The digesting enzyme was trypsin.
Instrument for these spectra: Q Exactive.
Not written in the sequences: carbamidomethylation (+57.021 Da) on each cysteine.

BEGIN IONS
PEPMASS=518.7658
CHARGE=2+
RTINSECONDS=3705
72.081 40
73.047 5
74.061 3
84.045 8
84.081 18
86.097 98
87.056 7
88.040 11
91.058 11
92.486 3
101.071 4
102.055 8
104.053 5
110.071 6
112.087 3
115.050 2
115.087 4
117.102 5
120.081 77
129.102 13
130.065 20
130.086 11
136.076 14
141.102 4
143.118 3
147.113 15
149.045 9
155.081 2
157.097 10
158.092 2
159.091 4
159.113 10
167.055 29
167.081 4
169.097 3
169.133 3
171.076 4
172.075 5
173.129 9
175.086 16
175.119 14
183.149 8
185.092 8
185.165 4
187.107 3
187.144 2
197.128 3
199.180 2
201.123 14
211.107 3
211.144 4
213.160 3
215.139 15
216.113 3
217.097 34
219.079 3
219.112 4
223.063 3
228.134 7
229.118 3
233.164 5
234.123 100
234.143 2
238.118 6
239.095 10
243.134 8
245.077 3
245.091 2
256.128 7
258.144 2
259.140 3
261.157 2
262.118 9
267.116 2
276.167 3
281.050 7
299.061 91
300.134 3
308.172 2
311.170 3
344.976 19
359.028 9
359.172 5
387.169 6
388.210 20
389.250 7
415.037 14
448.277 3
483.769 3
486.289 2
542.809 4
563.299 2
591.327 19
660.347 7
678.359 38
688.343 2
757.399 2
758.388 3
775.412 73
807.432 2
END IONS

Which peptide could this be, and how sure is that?
1) NFPSAMITR (confidence 0.99)

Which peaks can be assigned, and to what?
74.061: Imm-T; 86.097: Imm-L/I; 87.056: a1+; 104.053: Imm-M; 112.087: Imm-R-NH3; 120.081: Imm-F; 157.097: int PS-CO; 158.092: y1-NH3+; 167.081: int PS-H2O; 175.119: y1+; 185.092: int PS; 187.144: int IT-CO; 197.128: int IT-H2O; 215.139: int IT; 234.123: a2+; 238.118: int PSA-H2O; 245.091: b2-NH3+; 256.128: int PSA; 259.140: y2-NH3+; 262.118: b2+; 276.167: y2+; 359.172: b3+; 387.169: int PSAM; 388.210: y7++; 389.250: y3+; 591.327: y5+; 660.347: y6-H2O+; 678.359: y6+; 757.399: y7-H2O+; 758.388: y7-NH3+; 775.412: y7+

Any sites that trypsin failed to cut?
The peptide contains none.

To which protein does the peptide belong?
Succinate-semialdehyde dehydrogenase (A0A8P4G5P1), residues 197 to 205; it is shared, with other genes numbering 4.